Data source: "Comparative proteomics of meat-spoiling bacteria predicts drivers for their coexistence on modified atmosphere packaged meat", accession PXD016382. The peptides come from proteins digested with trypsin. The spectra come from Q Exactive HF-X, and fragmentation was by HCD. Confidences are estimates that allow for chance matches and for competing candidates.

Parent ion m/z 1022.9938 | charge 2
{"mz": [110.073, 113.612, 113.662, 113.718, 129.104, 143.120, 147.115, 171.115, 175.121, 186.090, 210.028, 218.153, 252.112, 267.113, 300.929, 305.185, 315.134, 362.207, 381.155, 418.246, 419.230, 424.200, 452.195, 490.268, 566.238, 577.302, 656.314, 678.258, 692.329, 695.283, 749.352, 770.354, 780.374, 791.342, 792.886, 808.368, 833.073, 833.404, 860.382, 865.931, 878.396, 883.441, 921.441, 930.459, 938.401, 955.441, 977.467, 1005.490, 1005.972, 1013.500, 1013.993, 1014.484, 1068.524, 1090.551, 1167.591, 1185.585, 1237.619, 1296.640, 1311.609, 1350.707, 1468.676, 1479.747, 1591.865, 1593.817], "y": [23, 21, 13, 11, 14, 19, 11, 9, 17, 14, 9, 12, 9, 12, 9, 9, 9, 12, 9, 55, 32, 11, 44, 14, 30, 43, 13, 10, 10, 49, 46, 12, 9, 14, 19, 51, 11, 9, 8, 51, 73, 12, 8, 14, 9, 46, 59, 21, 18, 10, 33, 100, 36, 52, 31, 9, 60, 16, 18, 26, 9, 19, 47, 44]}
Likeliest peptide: NAEHNELFLVEGDSAGGSAK (99%)
Formula: C86H133N25O33
Share of listed intensity explained: 73%
Bond coverage: 18 of 19
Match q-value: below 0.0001
Residues the ladder does not order: N1-A2
Fragment assignments:
1014.484  precursor-NH3++
878.396  y10+
1237.619  y13+
977.467  y11+
1090.551  y12+
865.931  y17++
808.368  b7+
695.283  b6+
955.441  b8+
749.352  y9+
452.195  b4+
577.302  y7+
1068.524  b9+
1013.993  precursor-H2O++
419.230  y5+
1167.591  b10+
566.238  b5+
1350.707  y14+
110.073  immonium H
1479.747  y15+
1296.640  b11+
129.104  y1-H2O+
791.342  b7-NH3+
186.090  b2+
490.268  y6+
930.459  y18++
267.113  internal EH
218.153  y2+
362.207  y4+
147.115  y1+
424.200  a4+
678.258  b6-NH3+
692.329  y8+
252.112  internal HN
1468.676  b13+
315.134  b3+
780.374  a7+
381.155  internal EHN
305.185  y3+
860.382  y10-H2O+
921.441  y18-H2O++